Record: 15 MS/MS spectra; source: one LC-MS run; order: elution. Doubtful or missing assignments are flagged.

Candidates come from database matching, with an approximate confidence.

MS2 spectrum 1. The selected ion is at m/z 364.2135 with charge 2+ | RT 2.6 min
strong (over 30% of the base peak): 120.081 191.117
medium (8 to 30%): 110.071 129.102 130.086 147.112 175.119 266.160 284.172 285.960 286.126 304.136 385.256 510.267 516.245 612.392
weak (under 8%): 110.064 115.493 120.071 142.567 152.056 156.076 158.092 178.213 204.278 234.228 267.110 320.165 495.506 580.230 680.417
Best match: none found

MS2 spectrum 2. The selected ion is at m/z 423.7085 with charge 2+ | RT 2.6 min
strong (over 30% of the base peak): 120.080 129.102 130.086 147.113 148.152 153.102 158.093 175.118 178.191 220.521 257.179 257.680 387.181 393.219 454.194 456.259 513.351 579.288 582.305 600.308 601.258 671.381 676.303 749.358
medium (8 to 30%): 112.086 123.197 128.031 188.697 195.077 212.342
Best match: unknown

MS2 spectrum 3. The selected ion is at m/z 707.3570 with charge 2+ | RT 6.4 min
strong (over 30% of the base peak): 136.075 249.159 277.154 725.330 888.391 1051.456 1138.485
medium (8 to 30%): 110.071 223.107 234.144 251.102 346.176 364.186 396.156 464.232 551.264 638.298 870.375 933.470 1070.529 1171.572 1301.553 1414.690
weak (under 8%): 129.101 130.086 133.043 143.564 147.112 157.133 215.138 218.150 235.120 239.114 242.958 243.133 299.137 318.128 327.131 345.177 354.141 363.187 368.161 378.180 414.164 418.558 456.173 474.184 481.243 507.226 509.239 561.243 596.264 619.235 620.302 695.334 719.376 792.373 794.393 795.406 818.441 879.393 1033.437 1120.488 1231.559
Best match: LETHDVVIEC[+57.0215]AK
Conf.: strong
Labelled peaks: 110.071 Imm-H; 129.101 y(1)-H2O; 130.086 y(1)-NH3; 133.043 Imm-C(cam); 147.112 y(1); 215.138 a(2); 218.150 y(2); 243.133 b(2); 378.180 y(3); 481.243 b(4); 507.226 y(4); 596.264 b(5); 620.302 y(5); 695.334 b(6); 719.376 y(6); 794.393 b(7); 818.441 y(7); 933.470 y(8); 1070.529 y(9); 1171.572 y(10)

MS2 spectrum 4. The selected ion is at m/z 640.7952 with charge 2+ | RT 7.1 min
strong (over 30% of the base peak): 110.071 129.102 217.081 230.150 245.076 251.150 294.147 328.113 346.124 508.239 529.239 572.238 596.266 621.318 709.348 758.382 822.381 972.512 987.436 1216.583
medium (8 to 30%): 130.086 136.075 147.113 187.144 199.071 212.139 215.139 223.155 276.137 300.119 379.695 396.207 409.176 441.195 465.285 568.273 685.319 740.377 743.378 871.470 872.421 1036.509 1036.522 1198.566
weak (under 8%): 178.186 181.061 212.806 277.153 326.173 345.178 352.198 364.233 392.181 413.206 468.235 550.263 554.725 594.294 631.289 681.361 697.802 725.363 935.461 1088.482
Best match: DETIHIYDM[+15.9949]K
Conf.: very strong
Labelled peaks: 110.071 Imm-H; 129.102 y(1)-H2O; 130.086 y(1)-NH3; 136.075 Imm-Y; 147.113 y(1); 187.144 internal TI-CO; 215.139 internal TI; 217.081 a(2); 223.155 internal IH-CO; 230.150 y(2)-CH4SO; 245.076 b(2); 251.150 internal IH; 276.137 y(2)-H2O; 277.153 internal IY; 294.147 y(2); 328.113 b(3)-H2O; 345.178 y(3)-CH4SO; 346.124 b(3); 352.198 internal TIH; 364.233 internal IHI; 392.181 internal IYD; 409.176 y(3); 441.195 b(4)-H2O; 468.235 y(7)^2+; 508.239 y(4)-CH4SO; 529.239 internal HIYD; 568.273 a(5); 572.238 y(4); 596.266 b(5); 621.318 y(5)-CH4SO; 685.319 y(5); 709.348 b(6); 758.382 y(6)-CH4SO; 822.381 y(6); 871.470 y(7)-CH4SO; 872.421 b(7); 935.461 y(7); 972.512 y(8)-CH4SO; 987.436 b(8); 1036.509 y(8)

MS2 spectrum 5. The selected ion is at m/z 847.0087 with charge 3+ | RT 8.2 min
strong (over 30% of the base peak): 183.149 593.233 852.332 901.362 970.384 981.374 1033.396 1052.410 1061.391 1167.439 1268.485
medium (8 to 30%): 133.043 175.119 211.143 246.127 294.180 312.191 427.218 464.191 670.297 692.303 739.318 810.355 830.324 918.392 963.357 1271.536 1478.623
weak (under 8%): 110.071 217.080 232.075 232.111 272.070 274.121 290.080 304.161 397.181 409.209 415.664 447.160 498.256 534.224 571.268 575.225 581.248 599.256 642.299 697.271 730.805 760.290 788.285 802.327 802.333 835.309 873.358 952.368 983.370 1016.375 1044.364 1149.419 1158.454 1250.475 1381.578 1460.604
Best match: C[+57.0215]LSTHAC[+57.0215]AC[+57.0215]PLTDAEC[+57.0215]VEC[+57.0215]ER
Conf.: very strong
Labelled peaks: 110.071 Imm-H; 133.043 a(1); 175.119 y(1); 183.149 internal PL-CO; 211.143 internal PL; 217.080 internal TD; 232.075 internal AC[+57.0215]; 246.127 a(2); 272.070 internal EC[+57.0215]-H2O; 274.121 b(2); 290.080 internal EC[+57.0215]; 294.180 internal PLT-H2O; 304.161 y(2); 312.191 internal PLT; 397.181 internal STHA; 415.664 b(7)^2+; 427.218 internal PLTD; 447.160 y(3)-NH3; 464.191 y(3); 498.256 internal PLTDA; 571.268 a(5); 575.225 y(4)-H2O; 581.248 b(5)-H2O; 593.233 y(4); 599.256 b(5); 642.299 a(6); 670.297 b(6); 692.303 y(5); 730.805 y(12)-H2O^2+; 802.333 a(7); 830.324 b(7); 835.309 y(6)-NH3; 852.332 y(6); 901.362 b(8); 963.357 y(7)-H2O; 981.374 y(7); 1033.396 a(9); 1052.410 y(8); 1061.391 b(9); 1149.419 y(9)-H2O; 1158.454 b(10); 1167.439 y(9); 1250.475 y(10)-H2O; 1268.485 y(10); 1271.536 b(11); 1381.578 y(11); 1460.604 y(12)-H2O; 1478.623 y(12)

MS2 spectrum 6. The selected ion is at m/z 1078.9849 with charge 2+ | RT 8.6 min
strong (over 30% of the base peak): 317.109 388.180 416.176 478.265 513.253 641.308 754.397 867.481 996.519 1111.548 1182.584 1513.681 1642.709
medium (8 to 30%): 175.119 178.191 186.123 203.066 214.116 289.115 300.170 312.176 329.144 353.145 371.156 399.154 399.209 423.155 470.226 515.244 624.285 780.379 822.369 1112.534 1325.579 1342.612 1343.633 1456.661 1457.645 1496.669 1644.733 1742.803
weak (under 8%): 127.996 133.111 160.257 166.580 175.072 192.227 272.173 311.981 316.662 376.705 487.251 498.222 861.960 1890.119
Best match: SDNVVEGNC[+57.0215]ADELLQNSHR
Conf.: very strong
Labelled peaks: 175.072 a(2); 175.119 y(1); 186.123 internal NV-CO; 203.066 b(2); 214.116 internal NV; 289.115 a(3); 312.176 y(2); 317.109 b(3); 329.144 internal DNV; 388.180 a(4); 399.154 b(4)-NH3; 399.209 y(3); 416.176 b(4); 487.251 a(5); 498.222 b(5)-NH3; 513.253 y(4); 515.244 b(5); 624.285 y(5)-NH3; 641.308 y(5); 754.397 y(6); 867.481 y(7); 996.519 y(8); 1111.548 y(9); 1182.584 y(10); 1325.579 y(11)-NH3; 1342.612 y(11); 1456.661 y(12); 1496.669 y(13)-NH3; 1513.681 y(13); 1642.709 y(14); 1644.733 b(15)

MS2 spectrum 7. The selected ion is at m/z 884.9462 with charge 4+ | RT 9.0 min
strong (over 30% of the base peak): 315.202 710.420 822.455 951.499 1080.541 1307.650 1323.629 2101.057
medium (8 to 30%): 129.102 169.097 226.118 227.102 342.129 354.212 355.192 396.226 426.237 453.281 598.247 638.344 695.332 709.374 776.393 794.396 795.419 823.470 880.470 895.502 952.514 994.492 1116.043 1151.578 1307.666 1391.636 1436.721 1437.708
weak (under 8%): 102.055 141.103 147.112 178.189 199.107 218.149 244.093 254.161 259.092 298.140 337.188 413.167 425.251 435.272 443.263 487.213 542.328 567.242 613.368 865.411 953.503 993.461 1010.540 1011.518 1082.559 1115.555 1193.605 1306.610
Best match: RPGQAQALEEAGDLPEDPQKVPEADGQPAVQPAK
Conf.: very strong
Labelled peaks: 102.055 Imm-E; 129.102 y(1)-H2O; 141.103 internal PA-CO; 147.112 y(1); 169.097 internal PA; 199.107 internal PE-CO; 218.149 y(2); 226.118 internal PQ; 227.102 internal PE; 244.093 internal AGD; 254.161 b(2); 259.092 internal EE; 298.140 internal PEA; 315.202 y(3); 342.129 internal PED; 354.212 internal PQK; 355.192 b(7)^2+; 396.226 internal QPAV; 413.167 internal PEAD; 425.251 y(4)-H2O; 426.237 y(4)-NH3; 443.263 y(4); 453.281 internal PQKV; 542.328 y(5); 567.242 internal PEDPQ; 598.247 internal PEADGQ; 613.368 y(6); 638.344 b(6); 695.332 internal PEDPQK; 709.374 b(7); 710.420 y(7); 776.393 b(22)^3+; 822.455 b(8); 880.470 y(17)^2+; 895.502 y(9); 951.499 b(9); 993.461 b(19)-NH3^2+; 1010.540 y(10); 1080.541 b(10); 1115.555 b(21)^2+; 1151.578 b(11); 1193.605 y(23)^2+; 1306.610 b(13)-NH3; 1307.666 y(13); 1323.629 b(13); 1436.721 b(14); 2101.057 y(20)

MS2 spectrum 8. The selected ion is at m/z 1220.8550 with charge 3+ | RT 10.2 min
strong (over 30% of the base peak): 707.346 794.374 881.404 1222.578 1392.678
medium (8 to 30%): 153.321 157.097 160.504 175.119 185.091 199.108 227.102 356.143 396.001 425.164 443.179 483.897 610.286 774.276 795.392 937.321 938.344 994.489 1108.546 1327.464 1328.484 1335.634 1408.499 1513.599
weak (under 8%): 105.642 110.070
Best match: NEDYHDYSSTDVSPEESPSEGLNNLSSPGSYQR
Conf.: strong
Labelled peaks: 110.070 Imm-H; 157.097 internal SP-CO; 175.119 y(1); 185.091 internal SP; 199.108 internal PE-CO; 227.102 internal PE; 356.143 internal PEE; 610.286 y(5); 707.346 y(6); 774.276 b(6); 794.374 y(7); 881.404 y(8); 937.321 b(7); 994.489 y(9); 1108.546 y(10); 1222.578 y(11); 1327.464 b(11); 1392.678 y(13)

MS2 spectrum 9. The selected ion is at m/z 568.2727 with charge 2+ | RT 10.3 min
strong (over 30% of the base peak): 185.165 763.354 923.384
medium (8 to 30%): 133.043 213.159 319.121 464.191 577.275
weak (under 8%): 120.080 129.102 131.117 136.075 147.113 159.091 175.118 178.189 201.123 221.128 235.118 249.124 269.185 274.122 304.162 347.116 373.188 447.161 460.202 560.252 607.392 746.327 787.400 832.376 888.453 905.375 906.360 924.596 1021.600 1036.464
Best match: VIC[+57.0215]WLC[+57.0215]ER
Conf.: very strong
Labelled peaks: 133.043 Imm-C(cam); 159.091 Imm-W; 175.118 y(1); 185.165 a(2); 213.159 b(2); 274.122 internal IC[+57.0215]; 304.162 y(2); 319.121 internal C[+57.0215]W-CO; 347.116 internal C[+57.0215]W; 373.188 b(3); 447.161 y(3)-NH3; 460.202 internal IC[+57.0215]W; 464.191 y(3); 560.252 y(4)-NH3; 577.275 y(4); 746.327 y(5)-NH3; 763.354 y(5); 832.376 b(6); 905.375 y(6)-H2O; 906.360 y(6)-NH3; 923.384 y(6); 1036.464 y(7)

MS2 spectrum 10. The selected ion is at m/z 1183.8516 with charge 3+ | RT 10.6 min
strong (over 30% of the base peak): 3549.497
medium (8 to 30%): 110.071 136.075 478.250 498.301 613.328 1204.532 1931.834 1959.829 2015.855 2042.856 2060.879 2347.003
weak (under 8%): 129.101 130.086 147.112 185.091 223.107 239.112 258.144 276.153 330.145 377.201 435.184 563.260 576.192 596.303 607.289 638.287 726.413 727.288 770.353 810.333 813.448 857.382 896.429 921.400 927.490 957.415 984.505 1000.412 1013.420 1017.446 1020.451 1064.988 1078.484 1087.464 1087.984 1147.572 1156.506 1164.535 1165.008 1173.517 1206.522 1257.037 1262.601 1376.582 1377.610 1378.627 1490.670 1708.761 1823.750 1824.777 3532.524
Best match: RLLDDISNGYDDSEDGGHTLGDPSYSYETTEK
Conf.: very strong
Labelled peaks: 110.071 Imm-H; 129.101 y(1)-H2O; 130.086 y(1)-NH3; 136.075 Imm-Y; 147.112 y(1); 185.091 internal PS; 239.112 internal HT; 258.144 y(2)-H2O; 276.153 y(2); 377.201 y(3); 435.184 internal PSYS; 478.250 y(4); 498.301 b(4); 596.303 b(5)-NH3; 607.289 y(5); 613.328 b(5); 726.413 b(6); 727.288 internal PSYSYE; 770.353 y(6); 813.448 b(7); 857.382 y(7); 921.400 y(17)^2+; 927.490 b(8); 984.505 b(9); 1020.451 y(8); 1078.484 b(20)-H2O^2+; 1087.464 b(20)^2+; 1147.572 b(10); 1165.008 b(22)-NH3^2+; 1173.517 b(22)^2+; 1204.532 y(10); 1257.037 b(24)-NH3^2+; 1262.601 b(11); 1376.582 y(12); 1377.610 b(12); 1824.777 y(17)-NH3; 1931.834 a(18); 1959.829 b(18); 2042.856 b(19)-H2O; 2060.879 b(19)

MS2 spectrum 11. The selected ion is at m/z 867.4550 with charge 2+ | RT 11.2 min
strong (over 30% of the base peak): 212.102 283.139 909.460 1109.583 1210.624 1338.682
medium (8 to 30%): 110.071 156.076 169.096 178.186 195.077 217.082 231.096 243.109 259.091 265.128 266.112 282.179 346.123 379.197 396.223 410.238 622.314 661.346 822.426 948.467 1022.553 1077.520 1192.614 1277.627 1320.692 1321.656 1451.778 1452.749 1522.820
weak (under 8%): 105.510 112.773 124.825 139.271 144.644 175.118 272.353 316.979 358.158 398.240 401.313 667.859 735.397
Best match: NPALQTSLSSLSSSVSR
Conf.: very strong
Labelled peaks: 169.096 internal PA; 175.118 y(1); 195.077 b(2)-NH3; 212.102 b(2); 265.128 b(3)-H2O; 266.112 b(3)-NH3; 282.179 internal PAL; 283.139 b(3); 379.197 b(4)-NH3; 396.223 b(4); 410.238 internal PALQ; 622.314 y(6); 735.397 y(7); 822.426 y(8); 909.460 y(9); 1022.553 y(10); 1109.583 y(11); 1192.614 y(12)-H2O; 1210.624 y(12); 1321.656 y(13)-NH3; 1338.682 y(13); 1451.778 y(14); 1522.820 y(15)

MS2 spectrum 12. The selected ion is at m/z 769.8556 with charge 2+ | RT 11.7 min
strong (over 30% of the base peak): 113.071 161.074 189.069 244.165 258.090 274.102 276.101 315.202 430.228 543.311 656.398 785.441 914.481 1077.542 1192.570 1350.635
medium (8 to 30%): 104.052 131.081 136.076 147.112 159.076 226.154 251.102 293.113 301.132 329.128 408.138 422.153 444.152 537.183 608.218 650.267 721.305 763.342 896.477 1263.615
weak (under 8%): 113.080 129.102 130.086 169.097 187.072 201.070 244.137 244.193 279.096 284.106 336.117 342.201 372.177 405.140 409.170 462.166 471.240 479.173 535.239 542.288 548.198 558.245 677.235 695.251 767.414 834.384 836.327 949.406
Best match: GMSADYEDVLDVPK
Conf.: very strong
Labelled peaks: 104.052 Imm-M; 129.102 y(1)-H2O; 130.086 y(1)-NH3; 131.081 internal SA-CO; 136.076 Imm-Y; 147.112 y(1); 159.076 internal SA; 161.074 a(2); 187.072 internal AD; 189.069 b(2); 226.154 y(2)-H2O; 244.165 y(2); 251.102 internal DY-CO; 258.090 b(3)-H2O; 274.102 internal SAD; 276.101 b(3); 279.096 internal DY; 293.113 internal YE; 329.128 b(4)-H2O; 405.140 internal MSAD; 408.138 internal DYE; 444.152 b(5)-H2O; 462.166 b(5); 479.173 internal ADYE; 785.441 y(7); 896.477 y(8)-H2O; 914.481 y(8); 1077.542 y(9); 1192.570 y(10); 1263.615 y(11); 1350.635 y(12)

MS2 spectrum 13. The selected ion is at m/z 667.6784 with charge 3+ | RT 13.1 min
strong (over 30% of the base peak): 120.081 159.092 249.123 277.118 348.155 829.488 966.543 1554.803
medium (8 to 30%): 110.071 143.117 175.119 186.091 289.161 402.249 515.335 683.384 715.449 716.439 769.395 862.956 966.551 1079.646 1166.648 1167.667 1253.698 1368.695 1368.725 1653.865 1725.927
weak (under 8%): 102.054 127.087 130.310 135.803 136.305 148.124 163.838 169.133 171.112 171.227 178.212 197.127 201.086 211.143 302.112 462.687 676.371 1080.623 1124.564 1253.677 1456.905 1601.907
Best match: FEAVWDSSLHNSLLLNR
Conf.: very strong
Labelled peaks: 102.054 Imm-E; 110.071 Imm-H; 120.081 Imm-F; 143.117 internal AV-CO; 159.092 Imm-W; 171.112 internal AV; 175.119 y(1); 201.086 internal EA; 249.123 a(2); 277.118 b(2); 289.161 y(2); 302.112 internal WD; 348.155 b(3); 402.249 y(3); 515.335 y(4); 715.449 y(6); 769.395 y(13)-NH3^2+; 829.488 y(7); 862.956 y(15)^2+; 966.551 y(8); 1079.646 y(9); 1166.648 y(10); 1253.698 y(11); 1368.725 y(12); 1554.803 y(13); 1653.865 y(14)

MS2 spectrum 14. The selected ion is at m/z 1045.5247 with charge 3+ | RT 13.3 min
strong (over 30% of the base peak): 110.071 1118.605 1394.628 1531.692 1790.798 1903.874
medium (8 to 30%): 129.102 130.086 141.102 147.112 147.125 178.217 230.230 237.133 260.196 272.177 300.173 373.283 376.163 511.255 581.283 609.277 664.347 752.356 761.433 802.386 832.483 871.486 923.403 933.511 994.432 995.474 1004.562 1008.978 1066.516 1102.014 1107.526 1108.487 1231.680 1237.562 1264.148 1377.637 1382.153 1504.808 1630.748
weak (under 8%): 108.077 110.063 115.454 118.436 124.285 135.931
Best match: LWGDHGQEALESAHVC[+57.0215]LINATATGTEILK
Conf.: very strong
Labelled peaks: 110.071 Imm-H; 129.102 y(1)-H2O; 130.086 y(1)-NH3; 147.112 y(1); 237.133 internal HV; 260.196 y(2); 272.177 a(2); 300.173 b(2); 373.283 y(3); 581.283 a(5); 609.277 b(5); 761.433 y(7); 832.483 y(8); 923.403 b(8); 933.511 y(9); 994.432 b(9); 1004.562 y(10); 1008.978 b(18)^2+; 1107.526 b(10); 1118.605 y(11); 1231.680 y(12); 1394.628 b(13); 1504.808 y(14); 1531.692 b(14); 1630.748 b(15); 1790.798 b(16); 1903.874 b(17)

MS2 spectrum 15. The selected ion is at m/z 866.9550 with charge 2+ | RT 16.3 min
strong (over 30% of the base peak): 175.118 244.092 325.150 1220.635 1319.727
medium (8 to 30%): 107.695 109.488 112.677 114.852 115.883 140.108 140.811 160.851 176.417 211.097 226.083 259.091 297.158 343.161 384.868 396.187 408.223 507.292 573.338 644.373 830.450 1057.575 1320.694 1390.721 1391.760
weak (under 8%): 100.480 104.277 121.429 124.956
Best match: ENVAVYNLWALAVDR
Conf.: very strong
Labelled peaks: 175.118 y(1); 226.083 b(2)-H2O; 244.092 b(2); 325.150 b(3)-H2O; 343.161 b(3); 396.187 b(4)-H2O; 573.338 y(5); 644.373 y(6); 830.450 y(7); 1057.575 y(9); 1220.635 y(10); 1319.727 y(11); 1390.721 y(12)

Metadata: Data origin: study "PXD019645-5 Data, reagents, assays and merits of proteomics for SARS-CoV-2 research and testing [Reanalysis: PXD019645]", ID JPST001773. Protease for the digest: trypsin. Measurements were performed with Orbitrap Fusion Lumos as the instrument.